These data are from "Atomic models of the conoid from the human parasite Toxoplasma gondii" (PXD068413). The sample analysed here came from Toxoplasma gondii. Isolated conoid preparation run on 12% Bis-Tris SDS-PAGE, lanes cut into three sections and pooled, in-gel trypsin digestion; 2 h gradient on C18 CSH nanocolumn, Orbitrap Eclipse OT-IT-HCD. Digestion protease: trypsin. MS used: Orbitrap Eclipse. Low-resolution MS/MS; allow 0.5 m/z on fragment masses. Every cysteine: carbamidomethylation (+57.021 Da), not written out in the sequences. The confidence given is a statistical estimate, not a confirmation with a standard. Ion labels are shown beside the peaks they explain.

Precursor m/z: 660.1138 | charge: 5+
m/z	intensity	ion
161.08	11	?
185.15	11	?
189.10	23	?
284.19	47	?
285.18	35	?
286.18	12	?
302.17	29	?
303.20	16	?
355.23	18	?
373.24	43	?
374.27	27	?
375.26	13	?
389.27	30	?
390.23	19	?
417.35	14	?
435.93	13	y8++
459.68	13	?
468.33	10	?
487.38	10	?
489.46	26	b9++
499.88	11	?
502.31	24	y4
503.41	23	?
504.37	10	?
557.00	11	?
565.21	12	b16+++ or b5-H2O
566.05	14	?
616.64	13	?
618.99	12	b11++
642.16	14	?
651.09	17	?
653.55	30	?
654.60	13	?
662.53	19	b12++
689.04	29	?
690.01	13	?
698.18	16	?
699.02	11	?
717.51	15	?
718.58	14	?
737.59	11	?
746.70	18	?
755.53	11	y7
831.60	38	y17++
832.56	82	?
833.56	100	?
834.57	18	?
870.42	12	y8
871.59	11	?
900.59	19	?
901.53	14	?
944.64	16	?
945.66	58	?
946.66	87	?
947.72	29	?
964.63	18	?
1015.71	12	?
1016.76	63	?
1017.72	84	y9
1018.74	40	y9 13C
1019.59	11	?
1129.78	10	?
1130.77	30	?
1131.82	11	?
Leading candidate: SRPELHDAAMQSAIQGLSGSDGAM[+15.9949]DPVGAHFK
Confidence: 0.95
PTMs: oxidation on M24 | Elemental formula: C138H218N42O48S2 | Calculated monoisotopic mass: 3295.5350 Da | Error: -0.7 ppm | Explained intensity: 19% | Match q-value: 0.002 | Residues the ladder does not order: S1-A9, M10-Q11, A13-Q15, G16-A23, P26-G28, A29-K32